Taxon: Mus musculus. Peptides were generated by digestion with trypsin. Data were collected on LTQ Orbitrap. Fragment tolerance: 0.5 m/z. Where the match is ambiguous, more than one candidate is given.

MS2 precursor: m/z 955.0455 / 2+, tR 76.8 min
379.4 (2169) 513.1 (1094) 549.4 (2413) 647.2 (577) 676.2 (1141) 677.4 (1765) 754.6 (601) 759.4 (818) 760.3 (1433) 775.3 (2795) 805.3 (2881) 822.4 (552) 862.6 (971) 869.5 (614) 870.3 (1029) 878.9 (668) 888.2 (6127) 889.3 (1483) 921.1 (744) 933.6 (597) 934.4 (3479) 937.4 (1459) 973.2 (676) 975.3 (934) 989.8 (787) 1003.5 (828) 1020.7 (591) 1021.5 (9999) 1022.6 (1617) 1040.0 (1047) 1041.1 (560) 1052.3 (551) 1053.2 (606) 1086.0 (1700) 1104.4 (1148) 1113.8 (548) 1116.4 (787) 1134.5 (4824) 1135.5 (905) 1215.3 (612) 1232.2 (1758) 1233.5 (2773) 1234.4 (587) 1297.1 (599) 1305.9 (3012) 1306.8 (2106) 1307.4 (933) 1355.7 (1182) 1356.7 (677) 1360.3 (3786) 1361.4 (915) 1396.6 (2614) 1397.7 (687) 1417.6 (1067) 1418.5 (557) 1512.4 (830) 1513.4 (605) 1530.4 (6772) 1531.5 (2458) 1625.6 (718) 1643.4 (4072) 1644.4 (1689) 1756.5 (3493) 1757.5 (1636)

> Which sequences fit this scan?
GIQDVYVLSEQQGLLLK(+6.02)
Match probability: 0.99

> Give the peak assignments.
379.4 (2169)[?] 513.1 (1094)[b5] 549.4 (2413)[y5] 647.2 (577)[?] 676.2 (1141)[b6] 677.4 (1765)[y6] 754.6 (601)[?] 759.4 (818)[?] 760.3 (1433)[?] 775.3 (2795)[b7] 805.3 (2881)[y7] 822.4 (552)[?] 862.6 (971)[?] 869.5 (614)[?] 870.3 (1029)[b8-H2O] 878.9 (668)[?] 888.2 (6127)[b8] 889.3 (1483)[b8+i] 921.1 (744)[?] 933.6 (597)[?] 934.4 (3479)[y8] 937.4 (1459)[?] 973.2 (676)[?] 975.3 (934)[b9] 989.8 (787)[?] 1003.5 (828)[y9-H2O] 1020.7 (591)[?] 1021.5 (9999)[y9] 1022.6 (1617)[y9+i] 1040.0 (1047)[?] 1041.1 (560)[?] 1052.3 (551)[?] 1053.2 (606)[?] 1086.0 (1700)[?] 1104.4 (1148)[b10] 1113.8 (548)[?] 1116.4 (787)[y10-H2O] 1134.5 (4824)[y10] 1135.5 (905)[y10+i] 1215.3 (612)[b11-NH3] 1232.2 (1758)[b11] 1233.5 (2773)[y11] 1234.4 (587)[y11+i] 1297.1 (599)[?] 1305.9 (3012)[?] 1306.8 (2106)[?] 1307.4 (933)[?] 1355.7 (1182)[?] 1356.7 (677)[?] 1360.3 (3786)[b12] 1361.4 (915)[b12+i] 1396.6 (2614)[y12] 1397.7 (687)[y12+i] 1417.6 (1067)[b13] 1418.5 (557)[b13+i] 1512.4 (830)[b14-H2O] 1513.4 (605)[?] 1530.4 (6772)[b14] 1531.5 (2458)[b14+i] 1625.6 (718)[b15-H2O] 1643.4 (4072)[b15] 1644.4 (1689)[b15+i] 1756.5 (3493)[b16] 1757.5 (1636)[b16+i]